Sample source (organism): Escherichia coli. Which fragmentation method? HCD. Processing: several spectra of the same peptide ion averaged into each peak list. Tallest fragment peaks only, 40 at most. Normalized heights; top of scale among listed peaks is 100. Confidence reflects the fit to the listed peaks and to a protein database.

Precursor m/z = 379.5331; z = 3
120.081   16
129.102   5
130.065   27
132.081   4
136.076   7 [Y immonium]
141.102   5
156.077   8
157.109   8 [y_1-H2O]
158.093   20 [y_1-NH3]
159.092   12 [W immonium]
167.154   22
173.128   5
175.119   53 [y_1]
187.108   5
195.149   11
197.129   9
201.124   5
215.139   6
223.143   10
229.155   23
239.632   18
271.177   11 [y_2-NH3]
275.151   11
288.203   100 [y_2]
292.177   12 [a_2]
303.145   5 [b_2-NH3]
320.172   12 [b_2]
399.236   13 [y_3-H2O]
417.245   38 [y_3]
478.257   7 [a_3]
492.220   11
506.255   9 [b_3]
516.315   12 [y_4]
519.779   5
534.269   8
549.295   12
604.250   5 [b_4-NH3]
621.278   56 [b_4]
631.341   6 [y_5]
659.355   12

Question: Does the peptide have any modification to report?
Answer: None to report.

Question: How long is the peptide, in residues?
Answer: A total of 8 residues.

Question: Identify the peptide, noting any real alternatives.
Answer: RYWDVELR
Posterior probability: 0.99

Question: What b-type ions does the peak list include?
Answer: b2, b3 and b4.

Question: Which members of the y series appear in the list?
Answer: y1, y2, y3, y4 and y5.